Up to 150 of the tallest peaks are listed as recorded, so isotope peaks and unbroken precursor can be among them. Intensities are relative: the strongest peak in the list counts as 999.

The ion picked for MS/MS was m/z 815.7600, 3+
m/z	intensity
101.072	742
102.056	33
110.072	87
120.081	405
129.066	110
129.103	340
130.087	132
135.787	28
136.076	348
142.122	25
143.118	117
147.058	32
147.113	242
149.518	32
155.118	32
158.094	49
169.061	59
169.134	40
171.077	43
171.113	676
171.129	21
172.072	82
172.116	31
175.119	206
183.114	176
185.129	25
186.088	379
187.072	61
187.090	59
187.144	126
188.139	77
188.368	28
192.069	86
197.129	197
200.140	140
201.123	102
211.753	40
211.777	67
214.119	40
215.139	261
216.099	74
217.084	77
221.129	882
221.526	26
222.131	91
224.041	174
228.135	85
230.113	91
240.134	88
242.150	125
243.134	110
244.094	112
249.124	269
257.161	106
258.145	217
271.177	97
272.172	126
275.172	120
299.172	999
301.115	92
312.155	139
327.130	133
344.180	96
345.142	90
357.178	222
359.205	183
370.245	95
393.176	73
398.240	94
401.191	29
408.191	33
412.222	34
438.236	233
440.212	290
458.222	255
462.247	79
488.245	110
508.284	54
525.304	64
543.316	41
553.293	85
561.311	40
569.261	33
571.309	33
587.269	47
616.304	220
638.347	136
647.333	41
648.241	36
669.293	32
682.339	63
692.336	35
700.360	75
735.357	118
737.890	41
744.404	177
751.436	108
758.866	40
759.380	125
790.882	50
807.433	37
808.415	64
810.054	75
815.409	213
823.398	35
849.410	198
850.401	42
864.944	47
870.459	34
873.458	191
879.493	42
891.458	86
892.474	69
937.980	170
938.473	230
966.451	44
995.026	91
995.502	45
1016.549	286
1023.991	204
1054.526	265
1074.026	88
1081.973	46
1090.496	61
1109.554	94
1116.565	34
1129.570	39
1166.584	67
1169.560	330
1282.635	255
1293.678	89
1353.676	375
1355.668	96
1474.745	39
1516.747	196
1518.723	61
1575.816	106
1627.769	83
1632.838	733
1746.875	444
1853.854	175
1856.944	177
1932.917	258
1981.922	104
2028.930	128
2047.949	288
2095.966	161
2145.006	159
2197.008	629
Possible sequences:
1. LGADTIEIGTGNSSIHQLSLYQK (confidence 99%)
Mods: none
Formula: C106H173N29O37
Calculated monoisotopic mass: 2444.2547 Da
Error: +1.4 ppm
Matched intensity: 34%
Bond coverage: 17 of 22
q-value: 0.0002
From protein: Uncharacterized N-acetyltransferase YvbK (yvbK, O32248)
Position in protein: 95-117
Residues the ladder does not order: G11-I15, S19-L20
Explained peaks:
* 101.07 = Q immonium
* 102.06 = E immonium
* 110.07 = H immonium
* 129.10 = y1-H2O
* 130.09 = y1-NH3
* 136.08 = Y immonium
* 143.12 = a2
* 147.11 = y1
* 171.11 = b2
* 172.12 = b2 iso1
* 216.10 = internal GTG
* 242.15 = b3
* 244.09 = internal GAD
* 257.16 = y2-H2O
* 258.15 = y2-NH3
* 275.17 = y2
* 344.18 = internal TIE
* 345.14 = internal GADT
* 357.18 = b4
* 438.24 = y3
* 440.21 = b5-H2O
* 458.22 = b5
* 543.32 = a6
* 553.29 = b6-H2O
* 571.31 = b6
* 638.35 = y5
* 682.34 = b7-H2O
* 700.36 = b7
* 737.89 = y13(2+)
* 751.44 = y6
* 808.42 = y15-NH3(2+)
* 864.94 = y16-NH3(2+)
* 870.46 = b9
* 873.46 = y16(2+)
* 879.49 = y7
* 937.98 = y17(2+)
* 995.50 = b20-H2O(2+)
* 1016.55 = y8
* 1129.57 = y21-NH3(2+)
* 1166.58 = y22(2+)
* 1474.75 = y13
* 1575.82 = y14
* 1632.84 = y15
* 1856.94 = y17-H2O

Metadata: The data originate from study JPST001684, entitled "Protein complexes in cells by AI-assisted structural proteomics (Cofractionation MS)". Biological source: Bacillus subtilis subsp. subtilis str. 168. Protein cleavage by trypsin. Run on Q Exactive.